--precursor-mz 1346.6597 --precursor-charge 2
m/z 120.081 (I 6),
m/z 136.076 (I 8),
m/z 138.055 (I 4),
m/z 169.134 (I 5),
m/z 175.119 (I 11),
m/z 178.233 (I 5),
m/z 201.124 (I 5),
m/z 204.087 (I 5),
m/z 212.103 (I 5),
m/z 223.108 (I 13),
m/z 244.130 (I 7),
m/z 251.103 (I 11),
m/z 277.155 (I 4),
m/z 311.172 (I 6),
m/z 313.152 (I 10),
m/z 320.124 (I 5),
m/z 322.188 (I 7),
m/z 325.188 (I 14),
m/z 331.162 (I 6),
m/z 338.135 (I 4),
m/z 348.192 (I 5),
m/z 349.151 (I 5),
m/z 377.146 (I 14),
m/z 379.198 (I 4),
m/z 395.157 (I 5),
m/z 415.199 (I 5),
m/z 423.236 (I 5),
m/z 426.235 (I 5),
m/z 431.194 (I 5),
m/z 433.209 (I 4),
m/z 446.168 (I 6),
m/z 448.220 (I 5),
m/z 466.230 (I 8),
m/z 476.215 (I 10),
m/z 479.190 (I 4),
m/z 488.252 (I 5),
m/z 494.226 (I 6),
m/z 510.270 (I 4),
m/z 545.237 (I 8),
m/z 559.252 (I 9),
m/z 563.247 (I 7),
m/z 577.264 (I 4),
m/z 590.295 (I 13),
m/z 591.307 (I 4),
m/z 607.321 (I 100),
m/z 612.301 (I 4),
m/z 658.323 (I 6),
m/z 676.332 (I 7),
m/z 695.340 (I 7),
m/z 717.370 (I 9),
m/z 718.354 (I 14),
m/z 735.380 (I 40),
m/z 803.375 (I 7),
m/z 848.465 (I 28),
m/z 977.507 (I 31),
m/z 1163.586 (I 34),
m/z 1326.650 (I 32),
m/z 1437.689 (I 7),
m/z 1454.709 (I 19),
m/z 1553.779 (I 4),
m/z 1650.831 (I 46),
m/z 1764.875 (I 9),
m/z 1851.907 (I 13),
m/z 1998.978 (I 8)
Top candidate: SYSGVSLFSNPVQYWEIQPSTFR [99%]
Modifications: none
Calculated mass: 2691.2969 Da
Protein match: Decorin (DCN, P07585)
Organism: Homo sapiens
Cleavage: one end was not made by the enzyme
Order taken from the database: S1-Y2, S6-L7
Explained peaks: 607.321 (y5+) | 1650.831 (y13+) | 735.380 (y6+) | 1163.586 (y9+) | 1326.650 (y10+) | 977.507 (y8+) | 848.465 (y7+) | 1454.709 (y11+) | 325.188 (internal PVQ) | 377.146 (b4-H2O+) | 718.354 (y6-NH3+) | 590.295 (y5-NH3+) | 223.108 (a2+) | 1851.907 (y15+) | 251.103 (b2+) | 175.119 (y1+) | 476.215 (b5-H2O+) | 313.152 (internal QPS) | 717.370 (y6-H2O+) | 1764.875 (y14+) | 466.230 (a5+) | 136.076 (imm. Y) | 1998.978 (y16+) | 803.375 (internal PVQYWE) | 563.247 (b6-H2O+) | 1437.689 (y11-NH3+) | 244.130 (internal SGV) | 676.332 (b7-H2O+) | 322.188 (y2+) | 311.172 (internal NPV) | 494.226 (b5+) | 331.162 (internal SGVS) | 120.081 (imm. F) | 201.124 (internal SL) | 426.235 (internal IQPS) | 488.252 (internal PVQY) | 348.192 (internal SLF) | 395.157 (b4+) | 320.124 (b3-H2O+) | 212.103 (internal NP) | 423.236 (y3+) | 349.151 (internal FSN) | 510.270 (y4+) | 1553.779 (y12+) | 433.209 (internal PSTF) | 479.190 (internal YWE) | 338.135 (b3+)

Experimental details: Material from Homo sapiens was analysed. The sample: material: nucleus pulposus; treatment: ex vivo explant culture with heavy arginine and lysine in hypoxia (1% oxygen); time: 7 days; medium: arginine- and lysine-free alpha-MEM with 10% dialysed FBS, Arg6 and Lys4. The digest was prepared with trypsin. Instrument: Orbitrap Fusion Lumos (fragmentation by HCD).